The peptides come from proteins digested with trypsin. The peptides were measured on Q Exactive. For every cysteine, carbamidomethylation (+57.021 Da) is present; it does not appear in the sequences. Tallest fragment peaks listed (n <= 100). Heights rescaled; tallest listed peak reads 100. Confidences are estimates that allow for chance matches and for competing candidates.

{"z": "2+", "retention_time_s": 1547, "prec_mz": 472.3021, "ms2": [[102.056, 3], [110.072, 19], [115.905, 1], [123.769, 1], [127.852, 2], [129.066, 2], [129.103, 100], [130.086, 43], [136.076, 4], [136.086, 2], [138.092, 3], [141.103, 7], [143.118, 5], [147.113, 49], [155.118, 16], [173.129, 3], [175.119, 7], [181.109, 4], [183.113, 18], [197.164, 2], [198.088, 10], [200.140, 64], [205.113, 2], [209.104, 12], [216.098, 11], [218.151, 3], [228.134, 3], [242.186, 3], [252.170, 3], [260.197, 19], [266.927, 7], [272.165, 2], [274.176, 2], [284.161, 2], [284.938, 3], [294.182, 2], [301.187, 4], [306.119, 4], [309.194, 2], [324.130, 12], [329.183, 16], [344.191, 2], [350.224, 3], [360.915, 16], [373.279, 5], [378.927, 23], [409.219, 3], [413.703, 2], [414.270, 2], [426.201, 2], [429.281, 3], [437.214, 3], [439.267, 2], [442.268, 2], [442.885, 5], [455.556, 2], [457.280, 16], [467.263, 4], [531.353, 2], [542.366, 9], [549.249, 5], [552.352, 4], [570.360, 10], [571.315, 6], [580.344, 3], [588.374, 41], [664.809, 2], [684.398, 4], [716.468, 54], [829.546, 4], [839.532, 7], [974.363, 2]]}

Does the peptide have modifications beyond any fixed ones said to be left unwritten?
None to report.

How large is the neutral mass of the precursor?
942.590 Da [(m/z − 1.00728) × 2].

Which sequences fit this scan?
NIKTNILK
Confidence: 85%
Next best: NLKGSALLK - 15%
More than one peptide fits the precursor and some of the fragments.

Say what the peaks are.
m/z 129.103: y_1-18
m/z 130.086: y_1-17
m/z 147.113: y_1
m/z 198.088: TN-18 internal
m/z 200.140: a_2
m/z 216.098: TN internal
m/z 228.134: b_2
m/z 242.186: y_2-18
m/z 260.197: y_2
m/z 329.183: TNI internal
m/z 344.191: KTN internal
m/z 350.224: y_6-17^2+
m/z 373.279: y_3
m/z 429.281: a_4
m/z 439.267: b_4-18
m/z 442.268: TNIL internal
m/z 457.280: b_4
m/z 570.360: y_5-18
m/z 571.315: b_5
m/z 588.374: y_5
m/z 684.398: b_6
m/z 716.468: y_6
m/z 829.546: y_7

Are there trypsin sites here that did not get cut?
1, located after K3.

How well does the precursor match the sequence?
Theoretical m/z 472.3004; mass error +3.6 ppm.